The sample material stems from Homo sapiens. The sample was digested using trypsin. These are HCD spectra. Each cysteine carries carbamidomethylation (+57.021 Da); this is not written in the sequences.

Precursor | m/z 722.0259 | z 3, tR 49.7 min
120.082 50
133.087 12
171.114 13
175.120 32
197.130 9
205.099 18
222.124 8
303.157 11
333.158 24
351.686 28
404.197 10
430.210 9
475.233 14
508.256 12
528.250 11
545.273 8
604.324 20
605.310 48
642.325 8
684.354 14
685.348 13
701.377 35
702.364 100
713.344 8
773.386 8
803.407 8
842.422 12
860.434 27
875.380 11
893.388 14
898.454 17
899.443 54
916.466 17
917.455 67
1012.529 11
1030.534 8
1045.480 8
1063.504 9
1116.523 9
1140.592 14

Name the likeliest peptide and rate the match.
- FGQAATMEGIGAIGGTPPAFN(deam)R | 99%

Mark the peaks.
imm(F): 120.082
internal-GI: 171.114
y1: 175.120
b2: 205.099
y5^2: 303.157
b3: 333.158
y6^2: 351.686
b4: 404.197
b5: 475.233
y4: 508.256
internal-PPAFN(deam): 528.250
y5: 605.310
y6: 702.364
y7: 803.407
y8-H2O: 842.422
y8: 860.434
b9-H2O: 875.380
b9: 893.388
y9-H2O: 899.443
y19^2: 916.466
y9: 917.455
y10-H2O: 1012.529
y10: 1030.534
b11-H2O: 1045.480
b11: 1063.504
b12-H2O: 1116.523
y12-H2O: 1140.592

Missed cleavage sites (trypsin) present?
Zero missed sites.

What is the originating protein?
Non-POU domain-containing octamer-binding protein (NONO, Q15233), residues 435 to 456.

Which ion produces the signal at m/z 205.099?
Peak m/z 205.099 -> b2: the first 2 residues (FG), charge 1+.

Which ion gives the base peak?
The peak at m/z 702.364 is assigned to y6, which represents the last 6 residues (PPAFNR), charge 1+.